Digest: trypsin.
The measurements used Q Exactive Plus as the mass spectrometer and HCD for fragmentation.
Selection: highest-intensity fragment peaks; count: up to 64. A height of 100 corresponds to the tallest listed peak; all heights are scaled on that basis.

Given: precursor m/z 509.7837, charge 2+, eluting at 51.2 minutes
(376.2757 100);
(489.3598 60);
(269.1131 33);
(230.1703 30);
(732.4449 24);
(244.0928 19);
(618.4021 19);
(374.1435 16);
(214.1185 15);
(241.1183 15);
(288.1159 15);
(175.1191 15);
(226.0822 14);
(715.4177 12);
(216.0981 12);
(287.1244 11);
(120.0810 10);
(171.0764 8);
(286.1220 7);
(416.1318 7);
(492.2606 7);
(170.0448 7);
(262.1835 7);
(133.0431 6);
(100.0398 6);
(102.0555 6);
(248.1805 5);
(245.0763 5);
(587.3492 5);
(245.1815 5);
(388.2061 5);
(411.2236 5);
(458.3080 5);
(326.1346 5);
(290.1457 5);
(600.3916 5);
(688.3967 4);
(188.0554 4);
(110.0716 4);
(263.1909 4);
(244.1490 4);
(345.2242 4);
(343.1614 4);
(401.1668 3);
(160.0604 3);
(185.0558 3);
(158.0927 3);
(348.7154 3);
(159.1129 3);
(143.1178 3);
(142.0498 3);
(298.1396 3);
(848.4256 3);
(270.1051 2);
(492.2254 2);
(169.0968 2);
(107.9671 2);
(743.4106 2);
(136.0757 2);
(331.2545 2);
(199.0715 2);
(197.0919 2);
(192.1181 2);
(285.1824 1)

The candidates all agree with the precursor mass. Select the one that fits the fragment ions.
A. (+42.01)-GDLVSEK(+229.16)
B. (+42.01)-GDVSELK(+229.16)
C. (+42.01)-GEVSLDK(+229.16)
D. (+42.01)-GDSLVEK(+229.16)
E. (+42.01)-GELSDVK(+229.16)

B - (+42.01)-GDVSELK(+229.16).

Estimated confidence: fairly confident, 95%
Interpreted peaks:
ion	m/z
y1	376.2757
y2	489.3598
tag ion	230.1703
y3	618.4021
b1	100.0398
imm. E	102.0555
y3-H2O	600.3916
b4	401.1668